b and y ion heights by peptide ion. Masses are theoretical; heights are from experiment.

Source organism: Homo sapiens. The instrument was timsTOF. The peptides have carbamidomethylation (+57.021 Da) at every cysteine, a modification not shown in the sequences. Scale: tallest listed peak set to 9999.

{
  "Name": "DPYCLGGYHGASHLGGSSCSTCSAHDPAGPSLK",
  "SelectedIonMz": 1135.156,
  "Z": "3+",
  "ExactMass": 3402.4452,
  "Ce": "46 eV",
  "peakList": {"444.28": [6264, "y4"],"669.39": [2323, "y7"],"821.86": [9999, "b16++"],"921.48": [4748, "y9"],"992.52": [3332, "y10"]}
}

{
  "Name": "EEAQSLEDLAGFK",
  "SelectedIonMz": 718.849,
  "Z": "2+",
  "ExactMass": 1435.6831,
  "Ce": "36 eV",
  "peakList": {"259.09": [4729, "b2"],"294.18": [4257, "y2"],"330.13": [3918, "b3"],"351.20": [1487, "y3"],"422.24": [5541, "y4"],"458.19": [4931, "b4"],"535.32": [4323, "y5"],"545.22": [1756, "b5"],"650.35": [5205, "y6"],"658.30": [2433, "b6"],"779.39": [9999, "y7"],"892.48": [6889, "y8"],"902.37": [2837, "b8"],"979.51": [9120, "y9"],"1107.57": [2837, "y10"],"1178.61": [608, "y11"]}
}

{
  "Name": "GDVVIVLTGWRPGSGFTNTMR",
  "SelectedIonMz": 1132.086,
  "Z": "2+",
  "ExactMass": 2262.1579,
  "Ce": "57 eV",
  "peakList": {"272.12": [9999, "b3"],"371.19": [8197, "b4"],"484.28": [4099, "b5"],"521.25": [9501, "y4"],"583.34": [9198, "b6"],"854.50": [5698, "b9"],"1067.49": [8100, "y10"]}
}

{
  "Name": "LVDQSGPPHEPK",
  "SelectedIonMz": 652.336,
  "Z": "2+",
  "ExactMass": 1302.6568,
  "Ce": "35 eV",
  "peakList": {"213.16": [4106, "b2"],"244.17": [5073, "y2"],"328.19": [4975, "b3"],"373.21": [5746, "y3"],"456.25": [2610, "b4"],"510.27": [2705, "y4"],"543.28": [3332, "b5"],"600.30": [2561, "b6"],"607.32": [1545, "y5"],"697.35": [3623, "b7"],"704.37": [9999, "y6"],"761.39": [8793, "y7"],"794.40": [2849, "b8"],"848.43": [5795, "y8"],"931.46": [3044, "b9"],"976.48": [3479, "y9"],"1060.51": [2221, "b10"],"1091.51": [4733, "y10"],"1190.58": [2512, "y11"]}
}

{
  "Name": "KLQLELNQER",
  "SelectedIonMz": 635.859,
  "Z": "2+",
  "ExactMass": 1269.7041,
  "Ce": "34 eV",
  "peakList": {"370.24": [9999, "b3"],"432.22": [9320, "y3"],"483.33": [6601, "b4"],"546.26": [3398, "y4"],"659.35": [6601, "y5"],"788.39": [4563, "y6"],"839.50": [6308, "b7"],"901.47": [8446, "y7"],"1029.53": [5532, "y8"],"1142.62": [5244, "y9"]}
}